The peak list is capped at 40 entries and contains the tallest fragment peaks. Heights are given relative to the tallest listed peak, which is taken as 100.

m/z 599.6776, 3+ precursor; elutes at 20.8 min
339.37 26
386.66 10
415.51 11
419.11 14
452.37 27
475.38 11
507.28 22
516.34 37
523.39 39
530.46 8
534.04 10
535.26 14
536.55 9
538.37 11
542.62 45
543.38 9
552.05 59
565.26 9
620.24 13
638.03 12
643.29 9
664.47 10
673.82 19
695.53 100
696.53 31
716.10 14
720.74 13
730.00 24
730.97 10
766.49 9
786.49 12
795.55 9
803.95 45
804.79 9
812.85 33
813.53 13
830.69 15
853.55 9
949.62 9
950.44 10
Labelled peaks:
- y3, 339.37
- y4, 452.37
- y5, 523.39
- y7, 695.53
- y8, 766.49
- y9, 853.55
- y11^2, 534.04
- y16^3, 542.62
- b8, 830.69
- b10^2, 516.34
- b11^2, 552.05
- b13^2, 638.03
- b15^2, 730.00
- y10-H2O, 949.62
- b14-H2O^2, 664.47
- y7 iso1, 696.53
ID: ATPR[+10.0083]PTPVNSATAALPSK[+8.0142] [very strong, 99%]
Calculated mass: 1795.9911 Da; Intensity explained: 58%; Bond coverage: 9 of 17; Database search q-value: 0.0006; From protein: Treacle protein (Tcof1, O08784); Position in protein: 103-120; Order taken from the database: A1-T2, P3-P7, T12-A13, P16-K18

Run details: The biological material was derived from Mus musculus. Recorded for this sample: material: embryonic stem cells; silac mix: empty vector IP (light) vs Tet1 FLAG IP (heavy). Protease: trypsin. Tandem mass spectra were obtained on LTQ Orbitrap Velos by means of CID fragmentation. Fragment m/z values are accurate only to about 0.5.